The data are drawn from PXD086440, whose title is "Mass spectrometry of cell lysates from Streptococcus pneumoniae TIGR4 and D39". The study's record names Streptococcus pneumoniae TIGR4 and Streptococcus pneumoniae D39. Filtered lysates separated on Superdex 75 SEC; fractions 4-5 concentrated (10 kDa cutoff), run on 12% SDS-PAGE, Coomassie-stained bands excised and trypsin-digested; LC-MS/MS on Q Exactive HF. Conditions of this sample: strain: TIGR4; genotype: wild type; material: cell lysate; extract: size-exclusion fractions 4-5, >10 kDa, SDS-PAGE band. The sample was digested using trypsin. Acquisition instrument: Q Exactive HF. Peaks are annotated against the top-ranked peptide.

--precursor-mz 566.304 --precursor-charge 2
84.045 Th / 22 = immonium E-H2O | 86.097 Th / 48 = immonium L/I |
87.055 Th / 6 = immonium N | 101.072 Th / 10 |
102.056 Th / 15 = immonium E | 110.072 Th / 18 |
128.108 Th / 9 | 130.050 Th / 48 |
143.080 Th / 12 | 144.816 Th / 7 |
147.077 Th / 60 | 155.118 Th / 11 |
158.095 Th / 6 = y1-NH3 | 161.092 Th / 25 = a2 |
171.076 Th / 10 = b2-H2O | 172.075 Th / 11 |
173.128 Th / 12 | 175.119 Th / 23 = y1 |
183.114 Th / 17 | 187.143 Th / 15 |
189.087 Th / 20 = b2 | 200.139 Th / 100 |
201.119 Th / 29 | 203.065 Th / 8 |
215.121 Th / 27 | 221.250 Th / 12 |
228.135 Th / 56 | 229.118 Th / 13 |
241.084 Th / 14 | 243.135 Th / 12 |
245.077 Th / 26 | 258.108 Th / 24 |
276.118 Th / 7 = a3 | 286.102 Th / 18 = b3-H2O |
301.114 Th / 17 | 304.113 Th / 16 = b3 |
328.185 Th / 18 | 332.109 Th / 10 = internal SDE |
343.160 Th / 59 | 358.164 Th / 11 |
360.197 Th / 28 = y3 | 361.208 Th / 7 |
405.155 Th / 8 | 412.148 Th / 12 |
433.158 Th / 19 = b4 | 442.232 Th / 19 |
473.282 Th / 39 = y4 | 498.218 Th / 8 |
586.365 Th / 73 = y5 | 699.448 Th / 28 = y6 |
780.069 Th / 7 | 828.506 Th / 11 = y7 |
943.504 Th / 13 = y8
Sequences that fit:
#1 TSDEILLANR 50%
#2 TSDELLLANR 50%